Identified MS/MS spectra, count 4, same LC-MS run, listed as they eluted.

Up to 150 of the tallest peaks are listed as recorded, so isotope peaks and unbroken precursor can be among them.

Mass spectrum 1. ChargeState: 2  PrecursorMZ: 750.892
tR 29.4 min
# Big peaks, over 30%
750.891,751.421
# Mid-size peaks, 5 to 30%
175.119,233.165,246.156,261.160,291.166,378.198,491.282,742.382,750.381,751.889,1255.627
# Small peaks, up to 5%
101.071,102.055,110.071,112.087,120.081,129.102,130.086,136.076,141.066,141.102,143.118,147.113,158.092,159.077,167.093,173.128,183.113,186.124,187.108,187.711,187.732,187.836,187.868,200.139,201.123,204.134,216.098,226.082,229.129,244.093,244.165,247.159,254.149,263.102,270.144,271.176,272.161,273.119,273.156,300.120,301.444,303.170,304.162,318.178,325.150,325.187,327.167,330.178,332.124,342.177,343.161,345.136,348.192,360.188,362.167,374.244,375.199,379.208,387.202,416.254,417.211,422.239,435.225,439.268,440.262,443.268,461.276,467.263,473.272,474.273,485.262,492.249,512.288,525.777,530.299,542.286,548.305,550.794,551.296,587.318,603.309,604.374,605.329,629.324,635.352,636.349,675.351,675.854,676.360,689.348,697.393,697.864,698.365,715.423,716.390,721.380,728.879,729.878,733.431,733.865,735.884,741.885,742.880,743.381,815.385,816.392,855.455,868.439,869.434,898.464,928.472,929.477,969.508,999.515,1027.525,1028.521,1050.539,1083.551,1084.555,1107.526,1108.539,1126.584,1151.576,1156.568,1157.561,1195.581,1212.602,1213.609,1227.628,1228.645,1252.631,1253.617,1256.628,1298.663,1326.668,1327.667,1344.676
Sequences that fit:
1. ASLENNLREVEAR 99%
Formula: C61H105N21O23
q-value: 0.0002
Neutral mass: 1499.769 Da
Stretches of unproven order: A1-S2, N5-R8
Annotation: 102.06 imm E, 112.09 imm R-NH3, 141.07 b2-H2O, 158.09 y1-NH3, 159.08 b2, 175.12 y1, 229.13 y2-NH3, 244.17 a3, 246.16 y2, 247.16 y2 13C, 254.15 b3-H2O, 272.16 b3, 342.18 internal NNL, 375.20 y3, 485.26 y8-NH3++, 542.29 y9-NH3++, 550.79 y9++, 551.30 y9++ 13C, 603.31 y5, 741.89 precursor-H2O++, 742.38 precursor-H2O++ 13C, 742.88 precursor-H2O++ 13C2, 743.38 precursor-H2O++ 13C3, 750.89 precursor++, 969.51 y8-NH3, 1027.53 b9, 1028.52 b9 13C, 1083.55 y9-NH3, 1084.56 y9-NH3 13C, 1126.58 b10, 1212.60 y10-NH3, 1213.61 y10-NH3 13C, 1227.63 a11, 1255.63 b11, 1256.63 b11 13C, 1298.66 a12, 1326.67 b12, 1327.67 b12 13C

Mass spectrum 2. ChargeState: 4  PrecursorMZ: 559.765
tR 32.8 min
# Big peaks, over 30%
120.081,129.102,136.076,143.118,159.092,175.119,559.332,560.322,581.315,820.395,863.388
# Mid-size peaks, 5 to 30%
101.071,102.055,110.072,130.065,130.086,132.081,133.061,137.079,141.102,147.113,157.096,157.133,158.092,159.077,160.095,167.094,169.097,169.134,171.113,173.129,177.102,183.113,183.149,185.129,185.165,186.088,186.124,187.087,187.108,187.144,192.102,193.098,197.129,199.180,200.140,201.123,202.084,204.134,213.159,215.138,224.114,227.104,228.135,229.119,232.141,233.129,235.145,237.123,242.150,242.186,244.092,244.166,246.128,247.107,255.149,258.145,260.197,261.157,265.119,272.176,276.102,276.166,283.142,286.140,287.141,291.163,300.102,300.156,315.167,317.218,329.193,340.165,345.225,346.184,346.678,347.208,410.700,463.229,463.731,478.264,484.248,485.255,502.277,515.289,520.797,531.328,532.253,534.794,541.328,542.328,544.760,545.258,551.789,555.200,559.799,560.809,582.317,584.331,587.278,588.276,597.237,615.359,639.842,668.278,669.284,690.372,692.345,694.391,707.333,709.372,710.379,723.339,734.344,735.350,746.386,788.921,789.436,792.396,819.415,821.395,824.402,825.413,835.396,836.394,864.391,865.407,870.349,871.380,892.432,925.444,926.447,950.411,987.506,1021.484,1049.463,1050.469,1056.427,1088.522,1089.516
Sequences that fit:
1. VSREDFEWVYTDQPHATR 99%
Formula: C99H142N28O32
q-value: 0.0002
Neutral mass: 2235.031 Da
Stretches of unproven order: V1-S2, R3-D5, P14-H15
Annotation: 101.07 imm Q, 102.06 imm E, 110.07 imm H, 120.08 imm F, 136.08 imm Y, 137.08 imm Y 13C, 158.09 y1-NH3, 159.09 imm W, 160.10 imm W 13C, 169.10 b2-H2O, 175.12 y1, 187.11 b2, 276.17 y2, 291.16 y5++, 329.19 y3-H2O, 346.18 y6-H2O++, 346.68 y6-NH3++, 347.21 y3, 463.23 y8++, 463.73 y8++ 13C, 544.76 y9++, 545.26 y9++ 13C, 581.32 y5, 582.32 y5 13C, 587.28 b5, 588.28 b5 13C, 692.35 y6-NH3, 709.37 y6, 710.38 y6 13C, 734.34 b6, 735.35 b6 13C, 824.40 y7, 835.40 a7, 836.39 a7 13C, 863.39 b7, 864.39 b7 13C, 925.44 y8, 926.45 y8 13C, 1049.46 b8, 1050.47 b8 13C, 1088.52 y9

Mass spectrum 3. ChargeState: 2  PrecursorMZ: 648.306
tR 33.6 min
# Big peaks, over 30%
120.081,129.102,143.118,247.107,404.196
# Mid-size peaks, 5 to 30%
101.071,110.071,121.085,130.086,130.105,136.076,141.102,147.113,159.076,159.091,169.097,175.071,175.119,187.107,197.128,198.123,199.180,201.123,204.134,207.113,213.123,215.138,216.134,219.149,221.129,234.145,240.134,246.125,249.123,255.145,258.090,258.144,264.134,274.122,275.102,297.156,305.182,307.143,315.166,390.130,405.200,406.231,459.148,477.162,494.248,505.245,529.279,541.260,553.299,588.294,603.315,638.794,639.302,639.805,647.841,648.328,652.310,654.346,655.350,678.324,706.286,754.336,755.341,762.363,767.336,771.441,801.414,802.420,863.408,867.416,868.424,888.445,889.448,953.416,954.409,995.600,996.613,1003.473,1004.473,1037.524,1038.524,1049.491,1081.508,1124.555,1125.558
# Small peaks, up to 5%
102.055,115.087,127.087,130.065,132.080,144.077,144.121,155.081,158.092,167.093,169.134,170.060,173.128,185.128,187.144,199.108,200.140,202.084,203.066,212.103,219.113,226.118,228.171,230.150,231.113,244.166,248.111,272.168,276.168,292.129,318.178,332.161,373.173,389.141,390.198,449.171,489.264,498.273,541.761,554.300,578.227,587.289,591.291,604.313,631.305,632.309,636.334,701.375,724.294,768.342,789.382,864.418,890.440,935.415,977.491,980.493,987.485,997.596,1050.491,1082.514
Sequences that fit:
1. DVKWDFTPC[Carbamidomethyl]K 99%
Formula: C59H86N14O17S
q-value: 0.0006
Neutral mass: 1294.597 Da
Stretches of unproven order: D1-V2
Annotation: 120.08 imm F, 121.09 imm F 13C, 129.10 y1-H2O, 130.09 y1-NH3, 130.11 y1-H2O 13C, 147.11 y1, 159.09 imm W, 187.11 a2, 307.14 y2, 404.20 y3, 405.20 y3 13C, 505.25 y4, 529.28 b4, 541.26 y8++, 541.76 y8++ 13C, 652.31 y5, 767.34 y6, 768.34 y6 13C, 935.42 y7-H2O, 953.42 y7, 1081.51 y8, 1082.51 y8 13C
Probable co-eluting peptide: QYDSFTFTASK [z=2] - 234.15 y2, 292.13 b2, 305.18 y3, 406.23 y4, 553.30 y5, 654.35 y6, 801.41 y7, 888.45 y8, 1003.47 y9

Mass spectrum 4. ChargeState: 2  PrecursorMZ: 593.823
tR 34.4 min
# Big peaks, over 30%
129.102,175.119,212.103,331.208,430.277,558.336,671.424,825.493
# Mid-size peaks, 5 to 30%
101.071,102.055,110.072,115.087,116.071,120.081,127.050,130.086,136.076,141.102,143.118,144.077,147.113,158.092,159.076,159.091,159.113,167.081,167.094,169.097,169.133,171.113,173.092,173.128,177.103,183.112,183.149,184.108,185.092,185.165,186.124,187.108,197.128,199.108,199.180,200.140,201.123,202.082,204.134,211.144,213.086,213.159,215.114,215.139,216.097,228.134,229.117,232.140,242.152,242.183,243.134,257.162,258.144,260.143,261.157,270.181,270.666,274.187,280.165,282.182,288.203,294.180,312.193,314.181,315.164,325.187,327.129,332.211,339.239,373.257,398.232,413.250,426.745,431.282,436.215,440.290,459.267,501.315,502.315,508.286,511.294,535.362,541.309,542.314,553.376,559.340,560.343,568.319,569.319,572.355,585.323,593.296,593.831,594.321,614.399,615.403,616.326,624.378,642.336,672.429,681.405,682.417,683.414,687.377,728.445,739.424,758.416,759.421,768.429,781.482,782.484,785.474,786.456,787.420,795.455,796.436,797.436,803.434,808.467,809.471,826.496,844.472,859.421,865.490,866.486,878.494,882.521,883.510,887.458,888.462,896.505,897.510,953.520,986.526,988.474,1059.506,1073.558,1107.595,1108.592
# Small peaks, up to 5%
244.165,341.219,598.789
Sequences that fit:
1. LSVEADINGLR 90%
Formula: C50H87N15O18
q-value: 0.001
Neutral mass: 1185.631 Da
Stretches of unproven order: N8-G9
Annotation: 102.06 imm E, 158.09 y1-NH3, 173.13 a2, 175.12 y1, 183.11 b2-H2O, 201.12 b2, 282.18 b3-H2O, 288.20 y2, 459.27 y4, 572.36 y5, 687.38 y6, 758.42 y7, 759.42 y7 13C, 887.46 y8, 888.46 y8 13C, 986.53 y9, 1073.56 y10

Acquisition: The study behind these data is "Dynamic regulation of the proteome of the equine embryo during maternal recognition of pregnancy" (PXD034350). This sample is of Equus caballus origin. Sample conditions: material: embryo (conceptus). Protein cleavage by trypsin. Recorded with HCD fragmentation (instrument: Q Exactive HF).